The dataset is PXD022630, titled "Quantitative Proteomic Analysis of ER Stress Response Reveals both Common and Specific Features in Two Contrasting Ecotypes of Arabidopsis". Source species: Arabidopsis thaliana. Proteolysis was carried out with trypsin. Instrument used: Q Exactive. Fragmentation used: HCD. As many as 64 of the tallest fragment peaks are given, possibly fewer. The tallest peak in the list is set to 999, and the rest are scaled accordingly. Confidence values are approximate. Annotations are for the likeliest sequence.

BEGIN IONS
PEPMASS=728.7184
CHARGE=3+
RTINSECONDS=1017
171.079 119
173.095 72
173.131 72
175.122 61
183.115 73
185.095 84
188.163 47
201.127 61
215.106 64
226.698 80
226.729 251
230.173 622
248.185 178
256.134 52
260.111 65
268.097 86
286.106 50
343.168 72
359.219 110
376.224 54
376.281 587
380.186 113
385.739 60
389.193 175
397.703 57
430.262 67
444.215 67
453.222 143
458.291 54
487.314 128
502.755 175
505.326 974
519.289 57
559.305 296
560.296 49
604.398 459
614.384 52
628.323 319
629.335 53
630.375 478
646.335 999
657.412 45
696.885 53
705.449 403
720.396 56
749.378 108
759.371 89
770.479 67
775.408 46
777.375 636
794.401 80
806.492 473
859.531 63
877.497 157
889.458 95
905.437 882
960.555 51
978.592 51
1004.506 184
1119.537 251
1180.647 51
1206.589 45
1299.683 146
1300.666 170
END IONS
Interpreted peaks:
376.28	y1 +K[+229.1629]
505.33	y2 +E
604.40	y3 +V
705.45	y4 +T
806.49	y5 +T
978.59	y7 +TA
1180.65	y9 +DS
359.22	b1 +[+229.1629]-E
430.26	b2 +A
559.31	b3 +E
646.34	b4 +S
777.38	b5 +M
905.44	b6 +Q
1004.51	b7 +V
1119.54	b8 +D
487.31	y2-H2O
859.53	y6-H2O
628.32	b4-H2O
759.37	b5-H2O
749.38	a5
173.10	TA internal
173.13	TV-CO internal
183.12	TV-H2O internal
201.13	TV internal
215.11	VD internal
260.11	MQ internal
343.17	QVD internal
230.17	intact tag
629.34	b4-H2O iso1
Top candidate: [+229.1629]-EAESMQVDSTATTVEK[+229.1629]
Confidence: 99%
PTMs: a TMT 6/10/11-plex tag on the N-terminus and a TMT 6/10/11-plex tag on K16; Bond coverage: 14 of 15; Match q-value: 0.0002; Neutral mass: 2183.133 Da; Stretches of unproven order: T10-A11